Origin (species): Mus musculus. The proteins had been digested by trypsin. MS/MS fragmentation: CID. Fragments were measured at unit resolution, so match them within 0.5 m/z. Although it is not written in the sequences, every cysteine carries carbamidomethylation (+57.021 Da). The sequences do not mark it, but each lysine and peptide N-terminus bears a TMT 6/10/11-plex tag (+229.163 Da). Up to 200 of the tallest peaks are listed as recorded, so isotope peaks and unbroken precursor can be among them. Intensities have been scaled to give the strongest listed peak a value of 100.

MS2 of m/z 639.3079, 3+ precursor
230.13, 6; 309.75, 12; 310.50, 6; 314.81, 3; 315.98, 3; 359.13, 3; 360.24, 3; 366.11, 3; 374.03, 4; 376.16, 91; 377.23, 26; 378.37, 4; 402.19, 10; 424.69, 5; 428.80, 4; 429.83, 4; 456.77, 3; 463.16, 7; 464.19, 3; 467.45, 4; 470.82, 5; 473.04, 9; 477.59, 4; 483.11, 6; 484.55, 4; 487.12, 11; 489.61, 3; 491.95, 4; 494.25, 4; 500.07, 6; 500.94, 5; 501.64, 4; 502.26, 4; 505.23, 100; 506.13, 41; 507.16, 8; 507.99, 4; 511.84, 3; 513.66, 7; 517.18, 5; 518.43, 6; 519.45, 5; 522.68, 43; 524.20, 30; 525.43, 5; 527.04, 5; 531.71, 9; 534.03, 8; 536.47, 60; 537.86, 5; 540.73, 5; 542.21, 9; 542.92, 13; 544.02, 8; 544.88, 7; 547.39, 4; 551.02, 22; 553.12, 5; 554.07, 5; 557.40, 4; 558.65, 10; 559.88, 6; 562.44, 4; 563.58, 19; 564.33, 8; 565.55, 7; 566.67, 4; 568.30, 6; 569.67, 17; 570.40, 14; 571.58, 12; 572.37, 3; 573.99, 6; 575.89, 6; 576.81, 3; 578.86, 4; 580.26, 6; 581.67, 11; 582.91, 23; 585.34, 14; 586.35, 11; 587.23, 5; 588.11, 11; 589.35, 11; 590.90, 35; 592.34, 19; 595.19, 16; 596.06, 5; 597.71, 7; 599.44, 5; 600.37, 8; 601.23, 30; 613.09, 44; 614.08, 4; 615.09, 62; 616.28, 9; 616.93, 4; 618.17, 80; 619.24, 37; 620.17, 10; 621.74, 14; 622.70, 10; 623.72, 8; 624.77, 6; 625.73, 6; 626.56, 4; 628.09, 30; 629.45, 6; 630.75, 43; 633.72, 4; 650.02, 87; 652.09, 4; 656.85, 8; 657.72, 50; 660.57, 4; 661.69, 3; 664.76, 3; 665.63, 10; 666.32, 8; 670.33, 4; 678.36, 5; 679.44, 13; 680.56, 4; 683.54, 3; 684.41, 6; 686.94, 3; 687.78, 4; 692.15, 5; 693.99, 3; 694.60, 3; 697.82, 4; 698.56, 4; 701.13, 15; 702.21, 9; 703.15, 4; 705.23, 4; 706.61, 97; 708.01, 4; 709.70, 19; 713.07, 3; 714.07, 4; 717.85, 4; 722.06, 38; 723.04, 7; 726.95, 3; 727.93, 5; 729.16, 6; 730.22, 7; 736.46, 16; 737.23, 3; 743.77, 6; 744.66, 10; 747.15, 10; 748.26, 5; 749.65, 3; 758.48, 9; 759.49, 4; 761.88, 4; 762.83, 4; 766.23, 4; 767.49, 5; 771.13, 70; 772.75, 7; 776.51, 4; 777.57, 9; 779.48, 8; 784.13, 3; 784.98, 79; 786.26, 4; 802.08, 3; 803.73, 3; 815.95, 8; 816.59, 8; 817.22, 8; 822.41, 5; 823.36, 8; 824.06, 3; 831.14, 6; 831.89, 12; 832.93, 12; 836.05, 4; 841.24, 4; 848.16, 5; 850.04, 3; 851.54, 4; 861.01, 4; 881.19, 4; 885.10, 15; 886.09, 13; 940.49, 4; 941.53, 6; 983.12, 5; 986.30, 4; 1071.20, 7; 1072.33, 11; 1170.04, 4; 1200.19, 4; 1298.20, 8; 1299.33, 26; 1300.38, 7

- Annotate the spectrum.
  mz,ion
505.23,y2
706.61,b9++
376.16,y1
650.02,b8++
618.17,y3
771.13,b10++
536.47,b7-H3PO4++
657.72,b9-H3PO4++
506.13,y2 isotope
722.06,y9++ or b10-H3PO4++
619.24,y3 isotope
601.23,y3-NH3 or b8-H3PO4++
377.23,y1 isotope
551.02,y6++
701.13,b4
585.34,b7++
309.75,y3++
588.11,b3
747.15,y4
473.04,b2
702.21,b4 isotope
748.26,y4 isotope

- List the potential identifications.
  * ENDLDS(ph)WELEK [secure, 99%]

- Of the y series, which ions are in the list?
  y1, y2, y3, y4 and y6.